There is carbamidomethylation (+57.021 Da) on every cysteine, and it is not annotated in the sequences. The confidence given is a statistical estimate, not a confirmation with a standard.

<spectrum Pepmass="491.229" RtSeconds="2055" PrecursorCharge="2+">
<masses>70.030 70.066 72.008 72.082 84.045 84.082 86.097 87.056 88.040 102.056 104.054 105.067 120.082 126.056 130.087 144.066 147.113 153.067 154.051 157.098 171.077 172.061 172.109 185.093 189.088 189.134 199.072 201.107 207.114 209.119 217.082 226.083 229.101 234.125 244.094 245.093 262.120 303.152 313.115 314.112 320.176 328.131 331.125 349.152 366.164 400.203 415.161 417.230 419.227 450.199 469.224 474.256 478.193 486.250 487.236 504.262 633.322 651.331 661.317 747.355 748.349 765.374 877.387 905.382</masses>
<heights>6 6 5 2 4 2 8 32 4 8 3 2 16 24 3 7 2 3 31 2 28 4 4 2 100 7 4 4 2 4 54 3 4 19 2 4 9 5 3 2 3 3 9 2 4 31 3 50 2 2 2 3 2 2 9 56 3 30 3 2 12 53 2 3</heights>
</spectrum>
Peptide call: SENFSPMR[Methyl] (very likely, 90%)
Mods: methylation on R8; Molecular formula: C41H64N12O14S; Backbone bonds with an ion: 6 of 7; Residues the ladder does not order: S1-E2
Assigned peaks:
a2 189.088
y4 504.262
b2 217.082
y6 765.374
y3 417.230
N immonium 87.056
y3-NH3 400.203
y5 651.331
int(NF-CO) 234.125
F immonium 120.082
y6-NH3 748.349
b3 331.125
int(NF) 262.120
y4-NH3 487.236
E immonium 102.056
y1 189.134
P immonium 70.066
y2-NH3 303.152
E-H2O immonium 84.045
int(PM-CO) 201.107
int(PM) 229.101
b2-H2O 199.072
y1-NH3 172.109
int(EN-H2O) 226.083
y2 320.176
M immonium 104.054
b3-H2O 313.115
y5-H2O 633.322
int(SP) 185.093
int(EN) 244.094
int(NFS) 349.152
y4-H2O 486.250
y7-NH3 877.387
y6-H2O 747.355
int(SP-CO) 157.098
a4 450.199
b4 478.193

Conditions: Organisms in this study: Candidatus Kuenenia stuttgartensis and Candidatus Brocadia sapporoensis. For digestion, trypsin was used. Spectra were recorded on Q Exactive using HCD fragmentation.